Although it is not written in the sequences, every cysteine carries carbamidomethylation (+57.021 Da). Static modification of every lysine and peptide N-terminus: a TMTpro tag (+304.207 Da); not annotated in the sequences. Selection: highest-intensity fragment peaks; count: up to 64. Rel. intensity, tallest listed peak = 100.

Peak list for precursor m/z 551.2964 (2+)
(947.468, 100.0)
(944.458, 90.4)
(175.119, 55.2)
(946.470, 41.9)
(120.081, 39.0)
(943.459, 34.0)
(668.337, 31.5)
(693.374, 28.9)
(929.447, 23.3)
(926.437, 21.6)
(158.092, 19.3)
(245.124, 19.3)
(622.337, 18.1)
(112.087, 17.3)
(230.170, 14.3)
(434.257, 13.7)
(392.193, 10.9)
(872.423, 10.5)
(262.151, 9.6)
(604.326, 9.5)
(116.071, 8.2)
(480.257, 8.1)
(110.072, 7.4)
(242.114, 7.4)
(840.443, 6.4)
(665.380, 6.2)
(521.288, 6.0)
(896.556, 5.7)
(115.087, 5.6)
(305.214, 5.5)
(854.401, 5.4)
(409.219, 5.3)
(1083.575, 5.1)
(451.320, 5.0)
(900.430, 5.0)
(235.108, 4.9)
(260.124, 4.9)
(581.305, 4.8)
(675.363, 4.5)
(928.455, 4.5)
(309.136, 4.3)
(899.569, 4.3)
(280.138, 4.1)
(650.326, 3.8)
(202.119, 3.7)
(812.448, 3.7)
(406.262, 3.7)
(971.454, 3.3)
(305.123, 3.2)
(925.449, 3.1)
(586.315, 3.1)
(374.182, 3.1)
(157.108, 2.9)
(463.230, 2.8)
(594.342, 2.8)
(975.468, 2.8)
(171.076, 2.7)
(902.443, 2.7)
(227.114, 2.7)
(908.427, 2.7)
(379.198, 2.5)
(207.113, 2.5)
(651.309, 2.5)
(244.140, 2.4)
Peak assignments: 175.119 (y1 +R), 262.151 (y2 +S), 409.219 (y3 +F), 480.257 (y4 +A), 581.305 (y5 +T), 668.337 (y6 +S), 434.257 (b1 +E), 521.288 (b2 +S), 622.337 (b3 +T), 693.374 (b4 +A), 840.443 (b5 +F), 157.108 (y1-H2O), 158.092 (y1-NH3), 244.140 (y2-H2O), 245.124 (y2-NH3), 392.193 (y3-NH3), 463.230 (y4-NH3), 650.326 (y6-H2O), 651.309 (y6-NH3), 604.326 (b3-H2O), 675.363 (b4-H2O), 406.262 (a1), 594.342 (a3), 665.380 (a4), 812.448 (a5), 242.114 (internal STA-H2O), 260.124 (internal STA), 112.087 (immonium R-NH3), 120.081 (immonium F), 305.214 (tag ion)
Putative peptide: ESTAFSR
Confidence: 0.99
Runners-up: none close
Molecular formula: C41[13C]7H77N11[15N]2O16
Error: -0.4 ppm
Intensity explained: 45%
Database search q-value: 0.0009
From protein: DNA repair protein complementing XP-C cells (XPC, Q01831)
Location: 149-155
Taxon: Homo sapiens
Neutral mass: 1100.578 Da
Residues the ladder does not order: none

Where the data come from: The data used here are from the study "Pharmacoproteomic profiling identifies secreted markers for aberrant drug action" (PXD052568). Derived from Homo sapiens. Recorded for this sample: strain: HepaRG. Enzyme used for proteolysis: trypsin.